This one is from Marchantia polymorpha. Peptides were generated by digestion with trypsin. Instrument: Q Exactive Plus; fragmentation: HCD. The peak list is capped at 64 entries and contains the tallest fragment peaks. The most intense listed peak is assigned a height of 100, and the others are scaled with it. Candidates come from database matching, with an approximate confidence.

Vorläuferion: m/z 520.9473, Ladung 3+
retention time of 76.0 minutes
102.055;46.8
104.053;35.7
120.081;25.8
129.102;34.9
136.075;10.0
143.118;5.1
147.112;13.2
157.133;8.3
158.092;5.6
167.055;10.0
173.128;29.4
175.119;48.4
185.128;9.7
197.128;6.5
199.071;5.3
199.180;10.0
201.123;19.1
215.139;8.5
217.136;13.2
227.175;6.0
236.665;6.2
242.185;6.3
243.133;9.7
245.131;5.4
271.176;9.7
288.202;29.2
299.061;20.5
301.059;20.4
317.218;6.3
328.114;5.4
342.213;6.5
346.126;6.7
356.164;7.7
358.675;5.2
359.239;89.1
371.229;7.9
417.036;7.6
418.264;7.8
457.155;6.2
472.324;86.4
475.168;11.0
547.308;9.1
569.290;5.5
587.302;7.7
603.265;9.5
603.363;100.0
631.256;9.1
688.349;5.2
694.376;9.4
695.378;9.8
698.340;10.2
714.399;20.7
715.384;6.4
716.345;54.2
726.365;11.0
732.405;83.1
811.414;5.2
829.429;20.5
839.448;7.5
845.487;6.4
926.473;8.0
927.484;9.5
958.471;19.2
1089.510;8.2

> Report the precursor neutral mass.
By the relation M = (m/z − 1.00728) × 3, M is 1559.820 Da.

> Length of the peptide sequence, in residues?
The peptide has 13 residues.

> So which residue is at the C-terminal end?
R, arginine.

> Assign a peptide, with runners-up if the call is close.
IKESEEIEMLALR (prob. 98%)

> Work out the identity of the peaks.
102.055: immonium E; 104.053: immonium M; 157.133: internal LA-CO; 158.092: y1-NH3; 175.119: y1; 185.128: internal LA; 215.139: internal EI-CO; 217.136: internal ML-CO; 236.665: y4^2; 242.185: b2; 243.133: internal EI; 245.131: internal ML; 271.176: y2-NH3; 288.202: y2; 328.114: internal ESE-H2O; 342.213: y3-NH3; 346.126: internal ESE; 358.675: b6^2; 359.239: y3; 371.229: b3; 472.324: y4; 475.168: internal ESEE; 569.290: b5-H2O; 587.302: b5; 603.363: y5; 688.349: a6; 698.340: b6-H2O; 714.399: y6-H2O; 715.384: y6-NH3; 716.345: b6; 732.405: y6; 811.414: b7-H2O; 829.429: b7; 845.487: y7; 958.471: b8; 1089.510: b9

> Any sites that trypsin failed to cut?
Missed after K2; count 1.